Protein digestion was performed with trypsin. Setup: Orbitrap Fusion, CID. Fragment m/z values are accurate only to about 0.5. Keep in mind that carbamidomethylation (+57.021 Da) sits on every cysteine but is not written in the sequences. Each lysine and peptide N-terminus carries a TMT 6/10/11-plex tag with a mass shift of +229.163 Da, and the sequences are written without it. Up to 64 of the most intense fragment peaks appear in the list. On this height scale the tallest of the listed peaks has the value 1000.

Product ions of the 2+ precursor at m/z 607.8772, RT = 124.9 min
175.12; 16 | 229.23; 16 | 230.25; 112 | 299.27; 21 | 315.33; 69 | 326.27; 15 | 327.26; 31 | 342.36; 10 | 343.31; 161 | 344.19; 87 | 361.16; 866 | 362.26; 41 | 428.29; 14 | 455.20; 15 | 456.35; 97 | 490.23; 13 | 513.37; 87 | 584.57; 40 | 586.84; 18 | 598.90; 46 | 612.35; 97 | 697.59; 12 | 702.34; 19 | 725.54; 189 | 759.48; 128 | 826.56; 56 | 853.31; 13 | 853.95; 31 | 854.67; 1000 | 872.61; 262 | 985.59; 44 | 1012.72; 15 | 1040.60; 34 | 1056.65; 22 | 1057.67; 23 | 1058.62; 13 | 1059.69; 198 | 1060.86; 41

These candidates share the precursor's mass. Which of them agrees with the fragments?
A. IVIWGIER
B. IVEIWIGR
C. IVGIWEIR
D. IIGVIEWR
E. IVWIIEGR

The peptide is IIGVIEWR (D). Compare the matched b and y ions: 4 for A, 4 for B, 5 for C, 13 for D and 6 for E.

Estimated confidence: 0.99
Assigned peaks: b(6) at 854.67, y(2) at 361.16, y(7) at 872.61, b(5) at 725.54, b(1) at 343.31, y(6) at 759.48, b(2) at 456.35, b(4) at 612.35, b(3) at 513.37, a(1) at 315.33, a(6) at 826.56, p-H2O++ at 598.90, y(2) 13C at 362.26, a(4) at 584.57, b(7) at 1040.60, y(1) at 175.12, y(3) at 490.23